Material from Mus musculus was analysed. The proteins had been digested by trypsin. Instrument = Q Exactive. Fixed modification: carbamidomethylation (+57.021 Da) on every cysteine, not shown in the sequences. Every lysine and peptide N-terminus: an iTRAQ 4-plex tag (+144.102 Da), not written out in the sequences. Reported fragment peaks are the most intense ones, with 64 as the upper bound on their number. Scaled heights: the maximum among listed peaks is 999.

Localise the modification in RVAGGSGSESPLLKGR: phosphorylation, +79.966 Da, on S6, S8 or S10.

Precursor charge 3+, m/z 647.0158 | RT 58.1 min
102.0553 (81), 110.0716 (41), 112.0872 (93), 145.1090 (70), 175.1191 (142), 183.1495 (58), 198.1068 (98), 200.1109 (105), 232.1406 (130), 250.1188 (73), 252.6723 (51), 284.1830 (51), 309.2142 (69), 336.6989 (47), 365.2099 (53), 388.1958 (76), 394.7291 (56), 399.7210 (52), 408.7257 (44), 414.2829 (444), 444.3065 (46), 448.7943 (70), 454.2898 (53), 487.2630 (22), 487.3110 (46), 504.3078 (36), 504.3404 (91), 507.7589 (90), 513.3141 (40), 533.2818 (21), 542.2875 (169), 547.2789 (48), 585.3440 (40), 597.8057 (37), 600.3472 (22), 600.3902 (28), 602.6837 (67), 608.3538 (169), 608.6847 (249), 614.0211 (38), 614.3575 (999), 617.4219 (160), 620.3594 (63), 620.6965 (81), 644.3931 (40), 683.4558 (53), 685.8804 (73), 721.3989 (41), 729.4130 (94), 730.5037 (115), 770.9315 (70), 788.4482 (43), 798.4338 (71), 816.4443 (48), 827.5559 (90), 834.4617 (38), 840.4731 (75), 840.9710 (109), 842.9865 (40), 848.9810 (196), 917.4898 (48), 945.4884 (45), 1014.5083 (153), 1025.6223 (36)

The modified residue is S10: RVAGGSGSES[+79.9663]PLLKGR. The modification must be on S10, not on S8, to fit b8++ at 408.7257, b8 at 816.4443 and b9 at 945.4884. ion(s): b7++ at 365.2099, b7 at 729.4130 and b8 at 816.4443 | fits: S10 | does not fit: S6.

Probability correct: 99%
Peak labels:
imm. E 102.0553
imm. R-NH3 112.0872
whole tag 145.1090
y1 175.1191
y2 232.1406
y3++ 252.6723
y4++ 309.2142
b6++ 336.6989
b7++ 365.2099
b8-H2O++ 399.7210
b8++ 408.7257
y6++ 414.2829
y7-H3PO4++ 448.7943
b3-NH3 454.2898
y3-NH3 487.3110
y3 504.3404
b10-H3PO4++ 507.7589
y8-H3PO4++ 513.3141
y10-H3PO4++ 585.3440
y4-NH3 600.3902
p-H3PO4+++ 614.3575
y4 617.4219
y13-H3PO4++ 685.8804
y14-H3PO4++ 721.3989
b7 729.4130
y5 730.5037
y15-H3PO4++ 770.9315
a8 788.4482
b8-H2O 798.4338
b8 816.4443
y6 827.5559
a9 917.4898
b9 945.4884
b10-H3PO4 1014.5083
y8-H3PO4 1025.6223